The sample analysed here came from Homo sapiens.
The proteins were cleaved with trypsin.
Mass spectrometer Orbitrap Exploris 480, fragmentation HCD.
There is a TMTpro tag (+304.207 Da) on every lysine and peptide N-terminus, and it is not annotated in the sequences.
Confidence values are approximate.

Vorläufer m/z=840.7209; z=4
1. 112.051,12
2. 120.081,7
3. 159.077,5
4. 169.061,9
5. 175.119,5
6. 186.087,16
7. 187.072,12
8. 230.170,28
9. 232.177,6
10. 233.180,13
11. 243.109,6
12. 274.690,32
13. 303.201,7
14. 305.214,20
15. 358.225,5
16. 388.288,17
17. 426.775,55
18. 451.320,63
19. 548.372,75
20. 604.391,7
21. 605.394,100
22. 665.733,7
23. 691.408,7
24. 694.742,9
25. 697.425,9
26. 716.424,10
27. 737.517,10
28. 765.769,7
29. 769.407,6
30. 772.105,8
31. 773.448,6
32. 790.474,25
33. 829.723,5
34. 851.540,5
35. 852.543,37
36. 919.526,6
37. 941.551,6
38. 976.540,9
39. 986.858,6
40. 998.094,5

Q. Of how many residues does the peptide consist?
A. Peptide length = 23 residues.

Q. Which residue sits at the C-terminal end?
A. Lysine, symbol K.

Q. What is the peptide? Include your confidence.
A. KDPSKNQGGGLSSSGAGEGQGPK
Certainty: high
Could also be: nothing close

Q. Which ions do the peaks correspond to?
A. y3 605.39; y2 548.37; y1 451.32; b2++ 426.78; b2 852.54; y2++ 274.69; y5 790.47; intact tag 305.21; int(QG) 186.09; int(GE) 187.07; b1 737.52; y4-NH3 716.42; y7 976.54; b12+++ 694.74; int(GE-H2O) 169.06; y3++ 303.20; b11+++ 665.73; int(NQ) 243.11; y6 919.53; y5-NH3 773.45; b10++ 941.55; int(GE-CO) 159.08; b11++ 998.09

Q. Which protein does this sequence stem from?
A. Bifunctional glutamate/proline--tRNA ligase (EPRS1, P07814), residues 987 to 1009.

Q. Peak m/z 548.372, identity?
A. m/z 548.372 is due to y2, that is, the last 2 residues (PK), charge 1+.

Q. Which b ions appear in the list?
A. b1, b2, b10, b11 and b12.